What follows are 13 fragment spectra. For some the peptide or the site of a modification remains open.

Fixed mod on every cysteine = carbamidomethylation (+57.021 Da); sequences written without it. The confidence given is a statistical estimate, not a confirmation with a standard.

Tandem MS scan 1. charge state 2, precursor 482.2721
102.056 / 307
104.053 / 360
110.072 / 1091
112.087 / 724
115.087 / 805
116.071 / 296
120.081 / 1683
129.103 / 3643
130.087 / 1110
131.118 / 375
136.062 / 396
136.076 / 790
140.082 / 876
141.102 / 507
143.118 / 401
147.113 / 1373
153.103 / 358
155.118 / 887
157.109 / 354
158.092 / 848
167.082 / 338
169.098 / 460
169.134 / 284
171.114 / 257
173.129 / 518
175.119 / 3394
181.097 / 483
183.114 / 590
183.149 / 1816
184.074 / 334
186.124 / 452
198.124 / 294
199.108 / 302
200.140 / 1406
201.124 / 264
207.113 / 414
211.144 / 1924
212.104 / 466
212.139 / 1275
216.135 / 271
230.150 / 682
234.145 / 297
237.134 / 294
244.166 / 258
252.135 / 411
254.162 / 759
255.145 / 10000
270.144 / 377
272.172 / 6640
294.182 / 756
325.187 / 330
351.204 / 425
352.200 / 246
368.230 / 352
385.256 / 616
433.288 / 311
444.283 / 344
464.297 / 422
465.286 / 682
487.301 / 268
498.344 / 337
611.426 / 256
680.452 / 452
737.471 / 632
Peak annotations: 175.119 y1, 272.172 y2, 385.256 y3, 498.344 y4, 611.426 y5, 186.124 b2, 157.109 y1-H2O, 158.092 y1-NH3, 254.162 y2-H2O, 680.452 y6-H3PO4, 737.471 y7-H3PO4, 169.098 b2-NH3, 255.145 b3-H3PO4, 368.230 b4-H3PO4, 433.288 prec-H3PO4(2+), 183.149 internal IP-CO, 211.144 internal IP, 112.087 imm(R-NH3)
Leading candidate: KGS[+79.9663]LIIPR (confidence 0.99)

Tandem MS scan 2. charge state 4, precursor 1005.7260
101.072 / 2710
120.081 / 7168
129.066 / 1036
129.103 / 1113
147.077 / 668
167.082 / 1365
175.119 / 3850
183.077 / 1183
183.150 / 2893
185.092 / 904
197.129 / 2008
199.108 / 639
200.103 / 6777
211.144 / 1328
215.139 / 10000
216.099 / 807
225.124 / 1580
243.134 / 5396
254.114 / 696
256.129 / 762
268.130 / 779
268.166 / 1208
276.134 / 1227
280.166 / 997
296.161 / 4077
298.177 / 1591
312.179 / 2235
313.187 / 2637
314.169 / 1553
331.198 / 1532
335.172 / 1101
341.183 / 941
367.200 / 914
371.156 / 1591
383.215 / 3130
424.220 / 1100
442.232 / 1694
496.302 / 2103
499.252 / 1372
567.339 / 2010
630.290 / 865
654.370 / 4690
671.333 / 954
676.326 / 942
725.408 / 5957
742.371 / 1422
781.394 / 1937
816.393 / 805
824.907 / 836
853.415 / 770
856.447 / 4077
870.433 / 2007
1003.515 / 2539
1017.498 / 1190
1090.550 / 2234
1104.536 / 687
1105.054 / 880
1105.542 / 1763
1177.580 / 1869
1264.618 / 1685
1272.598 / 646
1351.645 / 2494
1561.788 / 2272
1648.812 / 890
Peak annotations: 175.119 y1, 312.179 y2, 383.215 y3, 496.302 y4, 567.339 y5, 654.370 y6, 725.408 y7, 856.447 y8, 1003.515 y9, 335.172 y9(3+), 1090.550 y10, 1177.580 y11, 1264.618 y12, 1351.645 y13, 676.326 y13(2+), 1561.788 y15, 781.394 y15(2+), 1648.812 y16, 824.907 y16(2+), 243.134 b2, 314.169 b3, 442.232 b4, 816.393 y16-NH3(2+), 1272.598 y24-H2O(2+), 225.124 b2-H2O, 296.161 b3-H2O, 424.220 b4-H2O, 215.139 a2, 167.082 internal PS-H2O, 183.150 internal PI-CO, 185.092 internal PS, 199.108 internal PT, 200.103 internal AQ, 211.144 internal PI, 216.099 internal QS, 256.129 internal PTG, 276.134 internal QF, 280.166 internal SPI-H2O, 298.177 internal SPI, 313.187 internal IAQ, 371.156 internal PTGD, 499.252 internal PTGDK, 101.072 imm(Q), 120.081 imm(F)
Leading candidate: EIAQPTGDKTAAQFSVS[+79.9663]PSTFQSPISSSSFMASALAHR (confidence 0.35) or EIAQPTGDKT[+79.9663]AAQFSVSPSTFQSPISSSSFMASALAHR (confidence 0.30) or EIAQPT[+79.9663]GDKTAAQFSVSPSTFQSPISSSSFMASALAHR (confidence 0.15) or EIAQPTGDKTAAQFS[+79.9663]VSPSTFQSPISSSSFMASALAHR (confidence 0.15)

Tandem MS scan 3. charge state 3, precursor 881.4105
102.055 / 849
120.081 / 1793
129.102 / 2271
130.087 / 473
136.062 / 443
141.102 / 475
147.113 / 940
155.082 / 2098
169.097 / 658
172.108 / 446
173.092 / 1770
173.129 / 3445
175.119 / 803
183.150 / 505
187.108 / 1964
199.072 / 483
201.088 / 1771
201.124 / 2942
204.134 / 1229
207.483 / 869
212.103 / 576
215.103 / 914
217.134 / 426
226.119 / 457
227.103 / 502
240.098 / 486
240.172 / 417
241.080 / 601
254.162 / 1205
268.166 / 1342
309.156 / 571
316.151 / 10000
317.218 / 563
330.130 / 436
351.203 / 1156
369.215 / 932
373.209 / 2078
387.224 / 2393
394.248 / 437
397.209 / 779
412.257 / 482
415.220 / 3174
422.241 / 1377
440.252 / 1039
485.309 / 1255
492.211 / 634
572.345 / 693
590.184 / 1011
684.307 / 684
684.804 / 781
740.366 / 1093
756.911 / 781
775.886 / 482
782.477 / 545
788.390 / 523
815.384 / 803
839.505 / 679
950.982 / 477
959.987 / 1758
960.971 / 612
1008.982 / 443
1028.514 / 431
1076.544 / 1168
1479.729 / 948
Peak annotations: 147.113 y1, 373.209 y3, 187.108 y3(2+), 788.390 y7, 201.124 b2, 316.151 b3, 415.220 b4, 129.102 y1-H2O, 130.087 y1-NH3, 1008.982 y20-H3PO4(2+), 397.209 b4-H2O, 173.129 a2, 387.224 a4, 268.166 internal IPG, 369.215 internal PGLT, 440.252 internal PGLTA, 102.055 imm(E)
Leading candidate: SLDVIPGLTAPNS[+79.9663]TAGS[+79.9663]ISGRDPEK (confidence 0.20) or SLDVIPGLTAPNS[+79.9663]T[+79.9663]AGSISGRDPEK (confidence 0.20) or SLDVIPGLTAPNST[+79.9663]AGS[+79.9663]ISGRDPEK (confidence 0.20) or SLDVIPGLT[+79.9663]APNS[+79.9663]TAGSISGRDPEK (confidence 0.10) or something unlisted (confidence 0.30)

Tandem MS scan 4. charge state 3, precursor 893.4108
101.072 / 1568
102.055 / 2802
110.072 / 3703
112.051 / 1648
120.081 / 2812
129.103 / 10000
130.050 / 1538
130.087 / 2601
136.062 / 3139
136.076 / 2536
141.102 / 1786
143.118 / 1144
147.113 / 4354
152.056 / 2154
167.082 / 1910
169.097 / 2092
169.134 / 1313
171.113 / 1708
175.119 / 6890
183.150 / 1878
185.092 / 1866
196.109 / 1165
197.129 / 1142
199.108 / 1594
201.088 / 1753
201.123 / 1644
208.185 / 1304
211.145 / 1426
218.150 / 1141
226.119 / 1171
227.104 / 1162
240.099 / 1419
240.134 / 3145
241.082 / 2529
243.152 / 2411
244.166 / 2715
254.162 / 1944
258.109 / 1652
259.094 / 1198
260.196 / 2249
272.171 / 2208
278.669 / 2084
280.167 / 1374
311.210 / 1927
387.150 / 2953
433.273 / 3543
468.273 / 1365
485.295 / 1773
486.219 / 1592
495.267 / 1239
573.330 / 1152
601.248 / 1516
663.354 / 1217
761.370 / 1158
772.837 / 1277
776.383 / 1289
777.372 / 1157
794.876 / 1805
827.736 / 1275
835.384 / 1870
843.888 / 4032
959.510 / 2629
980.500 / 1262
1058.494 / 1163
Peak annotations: 147.113 y1, 218.150 y2, 130.050 b1, 259.094 b2, 387.150 b3, 486.219 b4, 601.248 b5, 129.103 y1-H2O, 130.087 y1-NH3, 201.123 y2-NH3, 776.383 y17-H3PO4(2+), 241.082 b2-H2O, 102.055 a1, 101.072 imm(Q)
Leading candidate: [+42.0106]-SEQVDLTTIPISPEGGNT[+79.9663]NGDAAAAK (confidence 0.55) or [+42.0106]-SEQVDLTTIPIS[+79.9663]PEGGNTNGDAAAAK (confidence 0.30) or something unlisted (confidence 0.15)

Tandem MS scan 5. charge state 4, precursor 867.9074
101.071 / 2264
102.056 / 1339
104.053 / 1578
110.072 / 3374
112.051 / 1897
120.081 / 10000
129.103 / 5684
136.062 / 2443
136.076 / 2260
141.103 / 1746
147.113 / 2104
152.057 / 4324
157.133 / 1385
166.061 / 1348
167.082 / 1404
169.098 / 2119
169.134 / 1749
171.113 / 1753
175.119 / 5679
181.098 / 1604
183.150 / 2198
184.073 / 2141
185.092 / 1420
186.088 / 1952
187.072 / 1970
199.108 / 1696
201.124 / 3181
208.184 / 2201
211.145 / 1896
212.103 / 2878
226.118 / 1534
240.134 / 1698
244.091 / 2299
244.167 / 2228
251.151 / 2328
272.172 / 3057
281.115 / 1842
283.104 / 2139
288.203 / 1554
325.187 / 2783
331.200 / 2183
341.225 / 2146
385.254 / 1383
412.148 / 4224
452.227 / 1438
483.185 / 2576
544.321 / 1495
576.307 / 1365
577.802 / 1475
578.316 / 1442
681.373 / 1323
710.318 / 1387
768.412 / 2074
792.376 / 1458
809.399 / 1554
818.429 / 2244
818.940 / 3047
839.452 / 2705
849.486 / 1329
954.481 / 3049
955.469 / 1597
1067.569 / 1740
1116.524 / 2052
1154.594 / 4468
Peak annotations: 175.119 y1, 544.321 y4, 681.373 y5, 768.412 y6, 839.452 y7, 954.481 y8, 1067.569 y9, 1154.594 y10, 577.802 y10(2+), 186.088 b2, 818.429 y15-H3PO4(2+), 283.104 b4-NH3, 412.148 b5-NH3, 483.185 b6-NH3, 710.318 b8-H2O, 101.071 a1, 102.056 imm(E), 110.072 imm(H)
Leading candidate: QGGGEALDVASSHNQGQVIDGT[+79.9663]ISLDASHQLQR (confidence 0.40) or QGGGEALDVAS[+79.9663]SHNQGQVIDGTISLDASHQLQR (confidence 0.25) or QGGGEALDVASS[+79.9663]HNQGQVIDGTISLDASHQLQR (confidence 0.20)

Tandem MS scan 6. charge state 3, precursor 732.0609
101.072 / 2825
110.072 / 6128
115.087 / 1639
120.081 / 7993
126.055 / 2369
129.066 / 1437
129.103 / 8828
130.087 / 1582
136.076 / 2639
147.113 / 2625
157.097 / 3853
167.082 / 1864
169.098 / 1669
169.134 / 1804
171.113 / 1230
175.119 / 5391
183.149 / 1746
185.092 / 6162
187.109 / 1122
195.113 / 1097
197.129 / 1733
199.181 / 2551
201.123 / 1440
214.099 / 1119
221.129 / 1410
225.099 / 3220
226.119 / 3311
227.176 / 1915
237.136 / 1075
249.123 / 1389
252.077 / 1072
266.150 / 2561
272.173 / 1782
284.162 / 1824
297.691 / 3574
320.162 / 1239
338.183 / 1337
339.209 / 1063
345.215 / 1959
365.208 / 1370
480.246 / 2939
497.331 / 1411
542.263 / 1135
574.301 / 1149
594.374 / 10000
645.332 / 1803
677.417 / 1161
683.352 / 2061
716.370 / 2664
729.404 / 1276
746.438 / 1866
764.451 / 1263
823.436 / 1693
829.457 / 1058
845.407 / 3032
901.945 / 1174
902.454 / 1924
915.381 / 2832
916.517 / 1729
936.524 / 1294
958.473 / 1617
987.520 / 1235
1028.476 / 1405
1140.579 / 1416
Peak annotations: 175.119 y1, 272.173 y2, 594.374 y5, 297.691 y5(2+), 185.092 b2, 284.162 b3, 677.417 y6-H3PO4, 339.209 y6-H3PO4(2+), 764.451 y7-H3PO4, 958.473 y8-NH3, 167.082 b2-H2O, 266.150 b3-H2O, 157.097 a2, 542.263 internal PPPYS, 136.076 imm(Y)
Leading candidate: SPVPPPYSPLALLST[+79.9663]PPKPR (confidence 0.85) or something unlisted (confidence 0.15)

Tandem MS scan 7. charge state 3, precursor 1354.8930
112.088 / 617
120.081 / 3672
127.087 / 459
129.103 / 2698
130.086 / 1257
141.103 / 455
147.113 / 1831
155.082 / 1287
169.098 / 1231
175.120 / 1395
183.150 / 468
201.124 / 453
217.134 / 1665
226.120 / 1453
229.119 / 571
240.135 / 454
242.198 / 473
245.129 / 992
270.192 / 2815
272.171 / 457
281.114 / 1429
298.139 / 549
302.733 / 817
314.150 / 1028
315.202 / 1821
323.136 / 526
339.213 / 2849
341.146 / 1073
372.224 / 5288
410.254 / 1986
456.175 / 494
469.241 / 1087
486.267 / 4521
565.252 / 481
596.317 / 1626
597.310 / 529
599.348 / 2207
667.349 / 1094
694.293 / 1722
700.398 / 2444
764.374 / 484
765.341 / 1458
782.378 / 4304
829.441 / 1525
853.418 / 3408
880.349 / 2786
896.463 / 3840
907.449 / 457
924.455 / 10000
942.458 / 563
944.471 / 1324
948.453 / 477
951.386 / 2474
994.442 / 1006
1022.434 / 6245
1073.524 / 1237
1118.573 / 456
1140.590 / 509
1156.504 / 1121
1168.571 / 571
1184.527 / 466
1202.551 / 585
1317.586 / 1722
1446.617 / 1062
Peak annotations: 147.113 y1, 315.202 y3, 372.224 y4, 486.267 y5, 599.348 y6, 700.398 y7, 829.441 y8, 944.471 y9, 1073.524 y10, 1202.551 y11, 1317.586 y12, 1446.617 y13, 270.192 b2, 565.252 b5, 694.293 b6, 765.341 b7, 880.349 b8, 951.386 b9, 1022.434 b10, 129.103 y1-H2O, 130.086 y1-NH3, 201.124 y2-NH3, 469.241 y5-NH3, 1184.527 y11-H2O, 1156.504 y22-H3PO4(2+), 127.087 b2-NH3(2+), 339.213 b3-H3PO4, 410.254 b4-H3PO4, 596.317 b6-H3PO4, 667.349 b7-H3PO4, 782.378 b8-H3PO4, 853.418 b9-H3PO4, 924.455 b10-H3PO4, 1168.571 b12-H3PO4, 242.198 a2, 141.103 internal AP-CO, 155.082 internal GP, 169.098 internal AP, 217.134 internal PF-CO, 226.120 internal GPA, 229.119 internal DL, 240.135 internal AAP, 245.129 internal PF, 341.146 internal PAGD, 456.175 internal PAGDD, 112.088 imm(R-NH3), 120.081 imm(F)
Leading candidate: RLS[+79.9663]AGEADAAPFSENGPAGDDLS[+79.9663]DLEDEEDETLNGPAK (confidence 0.80) or RLS[+79.9663]AGEADAAPFS[+79.9663]ENGPAGDDLSDLEDEEDETLNGPAK (confidence 0.15)

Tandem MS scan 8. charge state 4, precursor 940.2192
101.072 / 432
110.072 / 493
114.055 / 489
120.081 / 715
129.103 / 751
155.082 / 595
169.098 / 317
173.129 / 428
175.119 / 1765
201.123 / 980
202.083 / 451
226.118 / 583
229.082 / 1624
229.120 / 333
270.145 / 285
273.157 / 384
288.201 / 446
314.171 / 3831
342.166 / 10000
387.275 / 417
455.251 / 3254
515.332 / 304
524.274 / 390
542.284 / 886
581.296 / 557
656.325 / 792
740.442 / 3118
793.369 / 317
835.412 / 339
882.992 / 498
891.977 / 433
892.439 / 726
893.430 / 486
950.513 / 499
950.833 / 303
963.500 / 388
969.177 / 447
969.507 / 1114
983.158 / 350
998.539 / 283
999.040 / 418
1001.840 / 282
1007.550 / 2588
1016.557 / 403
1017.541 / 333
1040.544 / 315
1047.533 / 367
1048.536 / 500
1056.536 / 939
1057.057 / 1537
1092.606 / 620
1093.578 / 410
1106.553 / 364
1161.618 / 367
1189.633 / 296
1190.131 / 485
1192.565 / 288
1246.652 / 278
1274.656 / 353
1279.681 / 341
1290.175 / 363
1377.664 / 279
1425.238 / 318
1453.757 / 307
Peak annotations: 175.119 y1, 288.201 y2, 387.275 y3, 515.332 y4, 740.442 y6, 1377.664 y12, 1056.536 y19(2+), 1001.840 y29(3+), 114.055 b1, 229.082 b2, 342.166 b3, 455.251 b4, 542.284 b5, 656.325 b7, 1279.681 y12-H3PO4, 1007.550 y19-H3PO4(2+), 1047.533 y19-H2O(2+), 1092.606 y21-H3PO4(2+), 1189.633 y23-H3PO4(2+), 1246.652 y24-H3PO4(2+), 1290.175 y25-H3PO4(2+), 524.274 b5-H2O, 581.296 b6-H2O, 1274.656 b27-NH3(2+), 314.171 a3, 155.082 internal GP, 169.098 internal PA, 173.129 internal LS-CO, 201.123 internal LS, 202.083 internal SN, 226.118 internal PQ, 229.120 internal DL, 270.145 internal PAT, 101.072 imm(Q), 110.072 imm(H), 1190.131 y23-H3PO4(2+)+i
Leading candidate: [+42.0106]-ADLLSGGVGPATSNGHAVPSPRPTVPSQTGS[+79.9663]PQQVIR (confidence 0.75) or [+42.0106]-ADLLSGGVGPATSNGHAVPSPRPTVPSQT[+79.9663]GSPQQVIR (confidence 0.10) or [+42.0106]-ADLLSGGVGPATSNGHAVPSPRPTVPS[+79.9663]QTGSPQQVIR (confidence 0.05)

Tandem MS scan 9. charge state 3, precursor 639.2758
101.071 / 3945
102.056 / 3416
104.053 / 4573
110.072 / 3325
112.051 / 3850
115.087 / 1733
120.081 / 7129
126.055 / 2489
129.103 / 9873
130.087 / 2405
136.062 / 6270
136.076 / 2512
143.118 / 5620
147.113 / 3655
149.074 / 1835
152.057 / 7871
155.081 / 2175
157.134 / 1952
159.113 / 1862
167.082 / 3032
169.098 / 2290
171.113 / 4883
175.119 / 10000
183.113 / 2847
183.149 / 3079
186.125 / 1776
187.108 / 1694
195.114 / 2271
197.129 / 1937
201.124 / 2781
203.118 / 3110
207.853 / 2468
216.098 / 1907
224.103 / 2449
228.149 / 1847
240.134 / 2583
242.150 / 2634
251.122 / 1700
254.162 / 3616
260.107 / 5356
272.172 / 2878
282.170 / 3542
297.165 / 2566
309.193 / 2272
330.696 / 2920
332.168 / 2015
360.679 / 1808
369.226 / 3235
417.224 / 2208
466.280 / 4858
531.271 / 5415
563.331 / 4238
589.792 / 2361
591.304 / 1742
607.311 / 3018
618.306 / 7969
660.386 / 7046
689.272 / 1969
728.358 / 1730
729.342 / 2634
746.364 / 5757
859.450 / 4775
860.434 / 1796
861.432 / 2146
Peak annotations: 175.119 y1, 531.271 y4, 618.306 y5, 746.364 y6, 859.450 y7, 171.113 b2, 728.358 y6-H2O, 729.342 y6-NH3, 240.134 b3-H3PO4, 143.118 a2, 101.071 imm(Q), 104.053 imm(M)
Leading candidate: AVS[+79.9663]PGMGS[+79.9663]PILQSPMQR (confidence 0.90)

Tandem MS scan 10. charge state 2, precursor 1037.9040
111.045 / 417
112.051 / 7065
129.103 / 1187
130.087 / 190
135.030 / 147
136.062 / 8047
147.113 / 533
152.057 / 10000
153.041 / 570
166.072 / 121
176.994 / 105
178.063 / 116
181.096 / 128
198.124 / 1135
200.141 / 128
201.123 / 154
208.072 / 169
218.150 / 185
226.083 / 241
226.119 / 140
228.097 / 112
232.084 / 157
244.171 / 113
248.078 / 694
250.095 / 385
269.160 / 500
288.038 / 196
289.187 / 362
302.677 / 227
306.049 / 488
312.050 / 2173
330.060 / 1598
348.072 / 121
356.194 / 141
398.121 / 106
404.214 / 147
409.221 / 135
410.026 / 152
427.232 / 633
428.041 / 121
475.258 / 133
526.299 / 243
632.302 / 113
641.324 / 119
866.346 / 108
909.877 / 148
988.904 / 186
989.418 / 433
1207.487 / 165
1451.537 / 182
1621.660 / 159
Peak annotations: 147.113 y1, 218.150 y2, 289.187 y3, 404.214 y4, 1451.537 y13, 129.103 y1-H2O, 130.087 y1-NH3, 200.141 y2-H2O, 201.123 y2-NH3, 909.877 y17-H3PO4(2+), 228.097 b3-H3PO4, 356.194 b4-H3PO4, 427.232 b5-H3PO4, 526.299 b6-H3PO4, 641.324 b7-H3PO4
Leading candidate: SAS[+79.9663]KAVDEDDDEEEADAAK (confidence 0.55) or S[+79.9663]ASKAVDEDDDEEEADAAK (confidence 0.35)

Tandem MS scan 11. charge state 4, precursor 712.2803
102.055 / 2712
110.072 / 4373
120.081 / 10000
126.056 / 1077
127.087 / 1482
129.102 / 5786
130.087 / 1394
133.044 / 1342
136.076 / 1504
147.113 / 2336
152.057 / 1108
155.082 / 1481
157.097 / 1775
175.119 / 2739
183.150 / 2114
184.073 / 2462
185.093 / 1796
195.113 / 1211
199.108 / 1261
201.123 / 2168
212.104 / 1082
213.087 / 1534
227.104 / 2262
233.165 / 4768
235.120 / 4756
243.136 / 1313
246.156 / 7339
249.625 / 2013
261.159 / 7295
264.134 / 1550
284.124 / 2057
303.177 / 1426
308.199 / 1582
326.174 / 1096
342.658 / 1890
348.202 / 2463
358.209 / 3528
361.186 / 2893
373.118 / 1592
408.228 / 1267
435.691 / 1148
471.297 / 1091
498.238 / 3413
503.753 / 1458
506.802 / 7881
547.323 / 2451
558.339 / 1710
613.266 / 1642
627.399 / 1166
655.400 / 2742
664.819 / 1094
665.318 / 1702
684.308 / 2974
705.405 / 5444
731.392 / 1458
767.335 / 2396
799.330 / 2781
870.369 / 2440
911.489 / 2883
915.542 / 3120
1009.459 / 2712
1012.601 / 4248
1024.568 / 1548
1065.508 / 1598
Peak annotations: 175.119 y1, 246.156 y2, 361.186 y3, 498.238 y4, 249.625 y4(2+), 613.266 y5, 684.308 y6, 342.658 y6(2+), 799.330 y7, 870.369 y8, 435.691 y8(2+), 547.323 internal HRPR, 110.072 imm(H), 120.081 imm(F)
Leading candidate: S[+79.9663]SSFHRPRS[+79.9663]PSMDDSAAADADHDAR (confidence 0.20) or SS[+79.9663]SFHRPRS[+79.9663]PSMDDSAAADADHDAR (confidence 0.10) or S[+79.9663]S[+79.9663]SFHRPRSPSMDDSAAADADHDAR (confidence 0.05) or SSS[+79.9663]FHRPRS[+79.9663]PSMDDSAAADADHDAR (confidence 0.05) or something unlisted (confidence 0.60)

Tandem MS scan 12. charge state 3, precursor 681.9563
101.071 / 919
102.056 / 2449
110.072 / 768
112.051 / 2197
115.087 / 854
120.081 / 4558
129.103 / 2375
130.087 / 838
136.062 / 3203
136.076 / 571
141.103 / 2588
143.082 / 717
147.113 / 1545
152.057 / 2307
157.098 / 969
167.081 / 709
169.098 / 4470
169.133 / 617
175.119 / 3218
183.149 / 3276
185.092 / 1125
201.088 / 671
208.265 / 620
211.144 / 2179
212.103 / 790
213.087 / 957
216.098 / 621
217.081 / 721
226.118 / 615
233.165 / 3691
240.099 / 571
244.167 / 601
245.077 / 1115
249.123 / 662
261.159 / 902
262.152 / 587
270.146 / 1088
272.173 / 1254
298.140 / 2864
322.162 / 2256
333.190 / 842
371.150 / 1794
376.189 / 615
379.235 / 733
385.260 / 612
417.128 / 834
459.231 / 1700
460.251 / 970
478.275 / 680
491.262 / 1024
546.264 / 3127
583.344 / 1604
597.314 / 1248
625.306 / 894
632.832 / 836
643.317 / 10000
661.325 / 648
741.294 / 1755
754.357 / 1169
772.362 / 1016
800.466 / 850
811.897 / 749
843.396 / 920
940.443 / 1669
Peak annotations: 175.119 y1, 262.152 y2, 333.190 y3, 741.294 y7, 371.150 y7(2+), 261.159 b2, 376.189 b3, 459.231 y5-H3PO4, 546.264 y6-H3PO4, 643.317 y7-H3PO4, 322.162 y7-H3PO4(2+), 772.362 y8-H3PO4, 843.396 y9-H3PO4, 940.443 y10-H3PO4, 233.165 a2, 270.146 internal TPA, 298.140 internal PAE, 417.128 internal DEDG, 102.056 imm(E), 120.081 imm(F)
Leading candidate: FIDEDGVETPAEPSGS[+79.9663]ASR (confidence 0.85) or FIDEDGVETPAEPS[+79.9663]GSASR (confidence 0.15)

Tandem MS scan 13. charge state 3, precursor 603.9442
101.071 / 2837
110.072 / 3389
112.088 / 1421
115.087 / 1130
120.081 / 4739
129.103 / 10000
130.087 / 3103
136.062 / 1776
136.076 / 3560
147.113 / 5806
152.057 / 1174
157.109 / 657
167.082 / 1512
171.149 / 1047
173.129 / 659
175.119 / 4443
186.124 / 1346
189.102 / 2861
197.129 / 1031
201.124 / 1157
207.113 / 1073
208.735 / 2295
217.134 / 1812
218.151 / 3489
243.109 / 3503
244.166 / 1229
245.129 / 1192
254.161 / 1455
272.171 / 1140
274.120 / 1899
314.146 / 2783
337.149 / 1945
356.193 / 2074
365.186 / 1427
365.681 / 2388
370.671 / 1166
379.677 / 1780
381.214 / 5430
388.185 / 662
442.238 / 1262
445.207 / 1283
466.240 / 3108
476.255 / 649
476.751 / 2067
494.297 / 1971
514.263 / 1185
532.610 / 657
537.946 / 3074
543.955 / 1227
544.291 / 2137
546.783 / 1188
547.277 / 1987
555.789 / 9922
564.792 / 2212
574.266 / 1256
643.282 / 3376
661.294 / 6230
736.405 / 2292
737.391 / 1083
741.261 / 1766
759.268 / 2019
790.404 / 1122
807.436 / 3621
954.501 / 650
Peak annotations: 147.113 y1, 218.151 y2, 381.214 y3, 494.297 y4, 736.405 y6, 807.436 y7, 954.501 y8, 759.268 b7, 129.103 y1-H2O, 130.087 y1-NH3, 201.124 y2-NH3, 790.404 y7-NH3, 274.120 b3-H3PO4, 574.266 b6-H3PO4, 661.294 b7-H3PO4, 741.261 b7-H2O, 379.677 b8-H3PO4(2+), 314.146 internal ANQ, 356.193 internal NQI, 388.185 internal KGDS, 101.071 imm(Q), 120.081 imm(F), 136.076 imm(Y)
Leading candidate: S[+79.9663]FGKGDSPFANQIYAK (confidence 0.95)

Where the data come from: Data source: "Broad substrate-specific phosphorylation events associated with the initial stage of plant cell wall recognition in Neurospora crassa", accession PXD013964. The sample comes from Neurospora crassa. The proteins were cleaved with trypsin. MS used: Q Exactive.